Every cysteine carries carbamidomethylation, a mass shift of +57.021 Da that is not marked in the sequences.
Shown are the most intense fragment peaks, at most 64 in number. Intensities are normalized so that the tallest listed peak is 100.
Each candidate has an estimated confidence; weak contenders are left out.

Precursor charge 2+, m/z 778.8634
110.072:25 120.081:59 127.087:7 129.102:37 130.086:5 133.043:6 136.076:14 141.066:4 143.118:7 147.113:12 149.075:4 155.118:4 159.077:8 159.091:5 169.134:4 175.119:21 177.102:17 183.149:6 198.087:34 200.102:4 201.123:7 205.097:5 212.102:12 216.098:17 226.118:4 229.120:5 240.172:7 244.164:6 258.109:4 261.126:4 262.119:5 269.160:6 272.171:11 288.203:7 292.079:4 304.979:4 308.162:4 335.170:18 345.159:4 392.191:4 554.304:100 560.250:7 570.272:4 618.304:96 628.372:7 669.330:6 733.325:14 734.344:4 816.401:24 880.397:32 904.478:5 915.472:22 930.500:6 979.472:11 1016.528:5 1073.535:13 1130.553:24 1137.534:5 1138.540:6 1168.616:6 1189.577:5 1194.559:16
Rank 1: ASGFGGTVFDPAM(ox)QR (confidence 99%)
Mods: oxidation on M13
Formula: C67H101N19O22S
Precursor error: +2.1 ppm
Matched intensity: 64%
Cleavages seen: 9 of 14
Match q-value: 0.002
Protein's organism: Dreissena polymorpha
Precursor neutral mass: 1555.712 Da
Order not shown by the fragments: A1-S2, G6-T7, P11-Q14
Labelled peaks:
m/z 120.081: immonium F
m/z 141.066: b2-H2O+
m/z 159.077: b2+
m/z 175.119: y1+
m/z 198.087: b3-H2O+
m/z 216.098: b3+
m/z 262.119: int. GFG
m/z 345.159: b4-H2O+
m/z 554.304: y5-CH4SO+
m/z 560.250: b7-H2O+
m/z 618.304: y5+
m/z 669.330: y6-CH4SO+
m/z 733.325: y6+
m/z 734.344: y14-H2O++
m/z 816.401: y7-CH4SO+
m/z 880.397: y7+
m/z 915.472: y8-CH4SO+
m/z 979.472: y8+
m/z 1073.535: y10-CH4SO+
m/z 1130.553: y11-CH4SO+
m/z 1137.534: y10+
m/z 1138.540: y10+ M+1
m/z 1194.559: y11+

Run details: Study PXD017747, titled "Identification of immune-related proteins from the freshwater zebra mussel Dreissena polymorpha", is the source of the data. The sample was sourced from Dreissena polymorpha. Cleavage enzyme: trypsin. Source instrument: Q Exactive HF.